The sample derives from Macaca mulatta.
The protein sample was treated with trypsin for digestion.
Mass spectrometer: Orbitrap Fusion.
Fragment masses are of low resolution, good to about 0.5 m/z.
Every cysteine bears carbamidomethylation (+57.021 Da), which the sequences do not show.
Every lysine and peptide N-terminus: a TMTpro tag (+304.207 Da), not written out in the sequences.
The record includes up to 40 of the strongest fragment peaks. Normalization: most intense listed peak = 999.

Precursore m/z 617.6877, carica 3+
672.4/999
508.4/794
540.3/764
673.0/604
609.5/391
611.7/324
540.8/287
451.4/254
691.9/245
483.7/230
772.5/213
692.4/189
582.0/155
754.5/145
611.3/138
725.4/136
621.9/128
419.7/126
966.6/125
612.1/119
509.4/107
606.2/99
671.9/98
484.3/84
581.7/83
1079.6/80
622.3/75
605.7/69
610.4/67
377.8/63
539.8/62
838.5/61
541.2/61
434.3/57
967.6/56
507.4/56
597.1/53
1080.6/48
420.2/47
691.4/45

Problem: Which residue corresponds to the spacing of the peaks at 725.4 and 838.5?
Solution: Spacing 113.1 -> leucine or isoleucine (L/I), residue mass 113.1.

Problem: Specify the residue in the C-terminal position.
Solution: Lysine, i.e. K.

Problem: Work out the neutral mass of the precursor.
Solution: 1850.041 Da, obtained as 3 × (m/z − 1.00728).

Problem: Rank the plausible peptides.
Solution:
  M[Oxidation]CLLQITGYK | 0.90
  M[Oxidation]CLLQITYGK | 0.10
The order of two neighbouring residues is in doubt.

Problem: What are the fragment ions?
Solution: b4^2 (419.7), y1 (451.4), b5^2 (483.7), y6^2 (507.4), b6^2 (540.3), b7-H2O^2 (582.0), prec-H2O^3 (611.7), y9-H2O^2 (691.4), b3 (725.4), y4-H2O (754.5), y4 (772.5), b4 (838.5), b5 (966.6), b5+i (967.6), b6 (1079.6), b6+i (1080.6)